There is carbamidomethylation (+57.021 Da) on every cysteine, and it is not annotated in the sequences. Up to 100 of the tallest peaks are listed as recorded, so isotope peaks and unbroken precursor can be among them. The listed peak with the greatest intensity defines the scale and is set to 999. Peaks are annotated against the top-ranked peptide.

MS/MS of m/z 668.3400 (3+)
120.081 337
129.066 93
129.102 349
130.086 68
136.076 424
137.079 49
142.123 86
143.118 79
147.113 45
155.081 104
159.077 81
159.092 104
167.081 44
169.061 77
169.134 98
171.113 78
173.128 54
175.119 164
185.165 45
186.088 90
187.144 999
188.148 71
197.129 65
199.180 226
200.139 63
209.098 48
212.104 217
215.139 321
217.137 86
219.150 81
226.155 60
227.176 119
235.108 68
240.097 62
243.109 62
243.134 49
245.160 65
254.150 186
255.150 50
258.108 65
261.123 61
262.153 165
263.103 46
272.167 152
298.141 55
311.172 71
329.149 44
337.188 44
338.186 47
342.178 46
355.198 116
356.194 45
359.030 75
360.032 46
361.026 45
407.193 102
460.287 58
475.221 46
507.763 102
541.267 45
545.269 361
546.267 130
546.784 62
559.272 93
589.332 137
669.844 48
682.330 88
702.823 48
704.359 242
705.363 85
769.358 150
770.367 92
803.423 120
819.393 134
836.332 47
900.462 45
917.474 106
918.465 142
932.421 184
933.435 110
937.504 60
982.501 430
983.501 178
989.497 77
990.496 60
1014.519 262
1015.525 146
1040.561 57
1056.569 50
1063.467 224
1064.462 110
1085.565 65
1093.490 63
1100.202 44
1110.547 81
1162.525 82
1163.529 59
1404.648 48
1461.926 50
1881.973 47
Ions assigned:
175.12: y1 +R
262.15: y2 +S
545.27: y5 +PGE
682.33: y6 +H
769.36: y7 +S
932.42: y8 +Y
1063.47: y9 +M
1162.53: y10 +V
1404.65: y13 +GGQ
702.82: y13++
215.14: b2 +TI
197.13: b2-H2O
254.15: b3-H2O
355.20: b4-H2O
187.14: a2
243.11: int. GGQ
342.18: int. GGQV
356.19: int. LGGQ
136.08: imm Y
137.08: imm Y 13C
188.15: a2 13C
546.27: y5 13C
770.37: y7 13C
1064.46: y9 13C
1163.53: y10 13C
Top candidate: TIGTILGGQVMYSHPGESR, very high, 99%
Mods: none; Formula: C86H139N25O28S; Monoisotopic mass: 2001.9942 Da; Precursor mass error: +2.0 ppm; Observed mass: 2001.998 Da

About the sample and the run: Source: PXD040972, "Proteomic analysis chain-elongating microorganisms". Recorded for this sample: organism: Clostridium kluyveri-dominated enrichment culture; material: cell pellet; medium: mineral medium. The digesting enzyme was trypsin. Mass spectrometer: Q Exactive. Fragmentation method: HCD.